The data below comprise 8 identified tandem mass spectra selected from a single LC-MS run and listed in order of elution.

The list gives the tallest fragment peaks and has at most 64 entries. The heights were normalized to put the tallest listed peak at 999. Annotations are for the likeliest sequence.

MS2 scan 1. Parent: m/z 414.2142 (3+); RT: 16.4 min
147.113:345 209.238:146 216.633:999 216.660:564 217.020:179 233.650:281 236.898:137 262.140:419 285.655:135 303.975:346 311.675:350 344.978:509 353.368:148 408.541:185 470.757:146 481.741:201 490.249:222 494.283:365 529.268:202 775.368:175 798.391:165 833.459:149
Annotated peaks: 147.113: y1 +K | 262.140: y2 +D | 494.283: b4 | 311.675: b5++ +Q | 490.249: b8++ +LED | 481.741: b8-NH3++ | 408.541: parent-NH3+++
Peptide candidates:
* TRVHQLEDDK (confidence 90%)
PTMs: none | Precursor error: +0.0 ppm | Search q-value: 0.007

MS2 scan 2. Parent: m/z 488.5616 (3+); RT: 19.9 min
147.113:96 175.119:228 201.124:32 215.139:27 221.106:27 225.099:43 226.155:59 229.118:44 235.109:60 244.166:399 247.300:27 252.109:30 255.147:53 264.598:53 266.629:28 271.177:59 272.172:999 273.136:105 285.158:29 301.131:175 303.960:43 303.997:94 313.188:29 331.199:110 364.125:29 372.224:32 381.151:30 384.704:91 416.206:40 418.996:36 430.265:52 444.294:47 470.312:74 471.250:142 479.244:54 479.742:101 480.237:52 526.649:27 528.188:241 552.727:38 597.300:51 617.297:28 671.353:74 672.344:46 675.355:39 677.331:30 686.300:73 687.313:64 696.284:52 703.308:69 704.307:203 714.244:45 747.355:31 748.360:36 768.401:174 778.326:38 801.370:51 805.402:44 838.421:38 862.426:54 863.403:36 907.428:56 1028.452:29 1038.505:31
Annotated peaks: 175.119: y1 +R | 671.353: y7 | 768.401: y8 +P | 384.704: y8++ | 252.109: b2 +NH | 381.151: b3 +E | 528.188: b4 +M[+15.9949] | 264.598: b4++ | 696.284: b6 +PA | 364.125: b3-NH3
Peptide candidates:
* NHEM[+15.9949]PAPPASPSGR (confidence 90%)
PTMs: oxidation on M4 | Precursor error: +0.4 ppm | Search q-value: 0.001

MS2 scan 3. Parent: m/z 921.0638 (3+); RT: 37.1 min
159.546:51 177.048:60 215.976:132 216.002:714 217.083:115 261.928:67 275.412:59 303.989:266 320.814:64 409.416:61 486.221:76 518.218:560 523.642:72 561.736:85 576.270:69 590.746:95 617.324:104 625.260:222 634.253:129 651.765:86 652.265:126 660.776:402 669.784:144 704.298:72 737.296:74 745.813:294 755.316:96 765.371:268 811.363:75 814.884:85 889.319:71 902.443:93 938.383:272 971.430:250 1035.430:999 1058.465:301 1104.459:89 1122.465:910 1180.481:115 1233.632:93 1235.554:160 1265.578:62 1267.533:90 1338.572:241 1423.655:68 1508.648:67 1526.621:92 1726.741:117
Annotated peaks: 938.383: y8 | 1035.430: y9 +P | 518.218: y9++ | 1122.465: y10 +S | 561.736: y10++ | 1235.554: y11 +I | 217.083: b2 +TD | 1180.481: b11 | 590.746: b11++ | 1267.533: b12 +S | 634.253: b12++ | 1338.572: b13 +A | 669.784: b13++ | 1526.621: b15 +ST | 1726.741: b17 +IS | 971.430: y9-CH4SO | 486.221: y9-CH4SO++ | 1058.465: y10-CH4SO | 1104.459: y10-H2O | 625.260: b12-H2O++ | 660.776: b13-H2O++ | 704.298: b14-H2O++ | 1508.648: b15-H2O | 755.316: b15-NH3++ | 811.363: b16-H2O++
Peptide candidates:
* TDATDGRDYNASASTISPPSSM[+15.9949]EEDK (confidence 90%)
PTMs: oxidation on M22 | Precursor error: +1.0 ppm | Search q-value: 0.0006

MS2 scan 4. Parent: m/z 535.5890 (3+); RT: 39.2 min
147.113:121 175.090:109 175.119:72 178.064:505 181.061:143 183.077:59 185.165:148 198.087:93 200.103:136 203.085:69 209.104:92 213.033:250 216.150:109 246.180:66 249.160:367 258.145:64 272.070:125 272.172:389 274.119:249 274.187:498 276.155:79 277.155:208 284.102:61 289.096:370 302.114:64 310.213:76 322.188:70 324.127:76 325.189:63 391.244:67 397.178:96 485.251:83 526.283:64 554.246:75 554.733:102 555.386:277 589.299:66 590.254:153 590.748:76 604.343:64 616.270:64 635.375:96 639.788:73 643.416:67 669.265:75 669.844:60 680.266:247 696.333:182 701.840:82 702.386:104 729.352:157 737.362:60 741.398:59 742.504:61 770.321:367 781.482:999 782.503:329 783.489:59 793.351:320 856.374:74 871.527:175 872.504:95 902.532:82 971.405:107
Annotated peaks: 175.119: y1 +R | 604.343: y6 | 741.398: y7 +H | 701.840: y13++ | 737.362: y14++ +A | 203.085: b2 +MA | 274.119: b3 +A | 669.844: y13-CH4SO++ | 175.090: a2
Peptide candidates:
* MAASNM[+15.9949]ELHALSTGR (confidence 90%)
PTMs: oxidation on M6 | Precursor error: +0.3 ppm | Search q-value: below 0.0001

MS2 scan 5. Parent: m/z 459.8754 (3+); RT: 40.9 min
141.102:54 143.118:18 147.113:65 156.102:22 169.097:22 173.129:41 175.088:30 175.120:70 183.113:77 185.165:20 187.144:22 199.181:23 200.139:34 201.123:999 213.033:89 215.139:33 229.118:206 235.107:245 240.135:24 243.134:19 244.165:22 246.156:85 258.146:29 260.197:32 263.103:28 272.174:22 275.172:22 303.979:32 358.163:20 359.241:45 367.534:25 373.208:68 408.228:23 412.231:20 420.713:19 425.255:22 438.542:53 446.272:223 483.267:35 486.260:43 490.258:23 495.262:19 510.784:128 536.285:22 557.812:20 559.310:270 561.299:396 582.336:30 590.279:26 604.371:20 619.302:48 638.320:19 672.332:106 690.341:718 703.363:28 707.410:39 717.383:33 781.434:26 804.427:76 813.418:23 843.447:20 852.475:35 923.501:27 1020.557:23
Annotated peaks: 147.113: y1 +K | 590.279: y5 | 703.363: y6 +L | 420.713: y7++ +H | 438.542: parent-CH4SO+++
Peptide candidates:
* M[+15.9949]DQFHLDDNVK (confidence 90%)
PTMs: oxidation on M1 | Precursor error: +0.9 ppm | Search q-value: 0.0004

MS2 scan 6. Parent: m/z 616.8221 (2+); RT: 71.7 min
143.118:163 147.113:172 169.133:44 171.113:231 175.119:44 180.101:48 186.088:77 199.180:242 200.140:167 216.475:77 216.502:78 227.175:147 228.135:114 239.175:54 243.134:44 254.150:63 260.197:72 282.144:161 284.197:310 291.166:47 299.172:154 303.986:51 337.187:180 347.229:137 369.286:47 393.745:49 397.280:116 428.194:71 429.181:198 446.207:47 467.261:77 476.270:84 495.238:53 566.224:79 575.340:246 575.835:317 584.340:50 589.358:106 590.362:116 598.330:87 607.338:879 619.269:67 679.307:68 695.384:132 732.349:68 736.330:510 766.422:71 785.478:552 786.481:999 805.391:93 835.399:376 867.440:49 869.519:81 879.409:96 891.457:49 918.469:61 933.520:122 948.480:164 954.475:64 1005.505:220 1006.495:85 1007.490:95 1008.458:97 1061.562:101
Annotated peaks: 175.119: y1 +R | 805.391: y6 | 918.469: y7 +L | 1005.505: y8 +S | 228.135: b2 +NL | 200.140: a2
Peptide candidates:
* NLSLEELQMR (confidence 90%)
PTMs: none | Precursor error: +5.3 ppm | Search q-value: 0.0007

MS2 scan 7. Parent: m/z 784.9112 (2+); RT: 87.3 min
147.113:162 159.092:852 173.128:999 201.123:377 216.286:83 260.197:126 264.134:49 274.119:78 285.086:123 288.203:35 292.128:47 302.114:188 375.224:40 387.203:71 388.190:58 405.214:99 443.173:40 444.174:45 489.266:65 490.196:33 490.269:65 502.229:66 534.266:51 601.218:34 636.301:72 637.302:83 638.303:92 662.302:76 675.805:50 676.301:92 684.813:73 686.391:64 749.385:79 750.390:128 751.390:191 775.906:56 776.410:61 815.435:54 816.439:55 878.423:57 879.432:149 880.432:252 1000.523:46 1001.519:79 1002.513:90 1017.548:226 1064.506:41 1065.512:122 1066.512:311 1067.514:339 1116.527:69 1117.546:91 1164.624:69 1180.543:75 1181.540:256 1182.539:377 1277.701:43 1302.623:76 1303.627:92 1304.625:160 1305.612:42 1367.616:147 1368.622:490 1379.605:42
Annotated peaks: 147.113: y1 +K | 1017.548: y9 | 1164.624: y10 +F | 1277.701: y11 +L | 292.128: b2 +QY | 405.214: b3 +L | 879.432: b7 | 1000.523: y9-NH3 | 274.119: b2-H2O | 387.203: b3-H2O | 388.190: b3-NH3 | 264.134: a2 | 775.906: parent-H2O++ | 776.410: parent-H2O++ isotope
Peptide candidates:
* QYLFPETLTISEK (confidence 90%)
PTMs: none | Precursor error: -3.5 ppm | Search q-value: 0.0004

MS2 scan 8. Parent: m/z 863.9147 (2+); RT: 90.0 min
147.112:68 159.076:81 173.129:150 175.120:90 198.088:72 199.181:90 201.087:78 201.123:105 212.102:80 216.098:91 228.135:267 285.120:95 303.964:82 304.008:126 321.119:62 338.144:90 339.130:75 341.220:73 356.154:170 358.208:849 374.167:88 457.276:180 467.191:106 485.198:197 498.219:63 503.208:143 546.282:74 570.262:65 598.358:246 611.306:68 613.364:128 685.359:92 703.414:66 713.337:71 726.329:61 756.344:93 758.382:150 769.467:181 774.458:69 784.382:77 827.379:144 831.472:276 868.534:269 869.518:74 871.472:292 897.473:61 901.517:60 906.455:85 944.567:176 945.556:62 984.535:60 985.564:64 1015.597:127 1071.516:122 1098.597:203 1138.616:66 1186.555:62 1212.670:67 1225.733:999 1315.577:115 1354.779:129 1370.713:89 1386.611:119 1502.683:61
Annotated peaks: 175.120: y1 +R | 570.262: y4 +EHE | 756.344: y5 +W | 827.379: y6 +A | 1071.516: y8 +ML | 1315.577: y10 +ED | 1386.611: y11 +A | 228.135: b2 +IN | 341.220: b3 +L
Peptide candidates:
* INLAEDMLAWEHER (confidence 90%)
PTMs: none | Precursor error: +0.2 ppm | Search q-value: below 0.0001

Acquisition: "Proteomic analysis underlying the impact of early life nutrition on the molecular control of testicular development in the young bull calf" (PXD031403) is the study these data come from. organism=Bos taurus. Conditions of this sample: material: testes parenchyma. Digestion enzyme: trypsin. Spectra were acquired by HCD fragmentation; the instrument was Q Exactive.